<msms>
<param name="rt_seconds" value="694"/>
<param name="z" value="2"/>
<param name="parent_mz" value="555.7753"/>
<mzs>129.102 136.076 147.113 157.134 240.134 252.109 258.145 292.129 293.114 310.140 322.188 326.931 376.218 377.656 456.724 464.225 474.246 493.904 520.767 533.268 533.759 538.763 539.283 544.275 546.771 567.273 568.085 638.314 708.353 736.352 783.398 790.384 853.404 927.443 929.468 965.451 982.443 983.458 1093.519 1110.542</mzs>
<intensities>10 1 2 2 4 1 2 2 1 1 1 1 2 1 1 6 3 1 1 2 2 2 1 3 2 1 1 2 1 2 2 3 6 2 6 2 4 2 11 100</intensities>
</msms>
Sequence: KESQAKEQY (very high, 99%)
Mods: none | Molecular formula: C47H75N13O18 | Calculated monoisotopic mass: 1109.5353 Da | Precursor error: +0.7 ppm | Explained intensity: 69% | Bonds covered: 6 of 8 | Protein: Eukaryotic translation initiation factor 2 subunit 3 (EIF2S3, P41091) | Position in protein: 196-204 | Species: Homo sapiens | Residues whose order the peaks leave open: S3-Q4, K6-E7
Identified fragments: 136.076 [immonium Y]; 240.134 [b2-18]; 258.145 [b2]; 292.129 [y2-18]; 293.114 [y2-17]; 310.140 [y2]; 456.724 [b8-17^2]; 544.275 [b5]; 546.771 [p-18^2]; 567.273 [y4]; 638.314 [y5]; 783.398 [b7-18]; 853.404 [y7]; 929.468 [b8]; 982.443 [y8]; 1110.542 [p]
Probable second peptide in the scan: ALHNHYTQK, charge 2, m/z 556.29; its peaks: 147.113 [y1]; 322.188 [b3]; 376.218 [y3]; 539.283 [y4]; 736.352 [b6]; 790.384 [y6]; 927.443 [y7]

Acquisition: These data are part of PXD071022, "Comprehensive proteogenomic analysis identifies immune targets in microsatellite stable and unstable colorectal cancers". The sample material stems from Homo sapiens. Recorded for this sample: material: primary tumor tissue (sigmoid colon); clinical group: colon adenocarcinoma; extract: HLA class I peptides (W6/32 immunoprecipitation). Digestion protocol: none (no protease). Acquisition was done on Orbitrap Ascend.